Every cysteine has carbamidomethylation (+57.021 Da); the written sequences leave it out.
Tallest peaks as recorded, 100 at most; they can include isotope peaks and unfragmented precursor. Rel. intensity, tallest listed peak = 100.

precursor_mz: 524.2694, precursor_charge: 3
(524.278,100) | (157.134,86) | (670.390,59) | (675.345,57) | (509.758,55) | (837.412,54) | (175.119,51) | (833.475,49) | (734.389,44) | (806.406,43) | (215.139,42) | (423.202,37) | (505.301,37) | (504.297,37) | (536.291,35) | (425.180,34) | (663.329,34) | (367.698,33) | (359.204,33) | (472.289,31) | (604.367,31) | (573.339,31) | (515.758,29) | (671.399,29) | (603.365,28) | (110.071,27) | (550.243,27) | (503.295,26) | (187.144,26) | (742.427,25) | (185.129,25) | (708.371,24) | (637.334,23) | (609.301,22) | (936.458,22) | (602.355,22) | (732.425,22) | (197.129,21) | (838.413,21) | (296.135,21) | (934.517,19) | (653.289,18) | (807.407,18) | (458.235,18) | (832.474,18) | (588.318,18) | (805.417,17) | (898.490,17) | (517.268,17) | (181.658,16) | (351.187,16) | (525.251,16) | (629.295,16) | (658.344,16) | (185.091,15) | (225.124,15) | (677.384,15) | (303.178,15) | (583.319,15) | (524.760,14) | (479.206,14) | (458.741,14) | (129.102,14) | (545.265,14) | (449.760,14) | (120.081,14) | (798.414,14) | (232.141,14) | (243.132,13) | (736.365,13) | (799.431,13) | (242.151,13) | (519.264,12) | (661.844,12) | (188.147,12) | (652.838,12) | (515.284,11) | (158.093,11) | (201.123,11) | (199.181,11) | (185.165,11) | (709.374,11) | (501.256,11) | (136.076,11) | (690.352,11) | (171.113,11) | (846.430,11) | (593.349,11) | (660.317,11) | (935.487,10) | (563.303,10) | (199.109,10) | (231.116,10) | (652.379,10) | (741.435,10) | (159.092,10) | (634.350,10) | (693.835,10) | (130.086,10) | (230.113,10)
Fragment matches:
m/z 110.071: Imm-H
m/z 157.134: a2
m/z 158.093: y1-NH3
m/z 175.119: y1
m/z 185.129: b2
m/z 296.135: int(TGH)
m/z 359.204: y3-CH4SO
m/z 367.698: y6++
m/z 423.202: y3
m/z 425.180: int(TGHE)
m/z 472.289: y4-CH4SO
m/z 519.264: y4-NH3
m/z 536.291: y4
m/z 573.339: y5-CH4SO
m/z 609.301: b6
m/z 637.334: y5
m/z 661.844: y12-CH4SO++
m/z 670.390: y6-CH4SO
m/z 690.352: b7-H2O
m/z 693.835: y12++
m/z 708.371: b7
m/z 709.374: b7 M+1
m/z 734.389: y6
m/z 799.431: y7-CH4SO
m/z 837.412: b8
m/z 838.413: b8 M+1
Assignment: ALTGHEVEPTLTM(+15.99)R [high]
Theoretical neutral mass: 1569.7821 Da
Matched intensity: 34%
Cleavages seen: 8 of 13
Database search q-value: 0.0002
Source protein: Serine/threonine protein phosphatase PstP (pstP, P9WHW5)
Organism: Mycobacterium tuberculosis
Neutral mass: 1569.786 Da
Order taken from the database: A1-L2, T3-E6, T12-M13

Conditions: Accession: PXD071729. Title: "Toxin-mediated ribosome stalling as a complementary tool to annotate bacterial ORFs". Taxonomy: Mycobacterium tuberculosis H37Rv. The protein sample was treated with trypsin for digestion. Mass spectrometer used: Orbitrap Eclipse.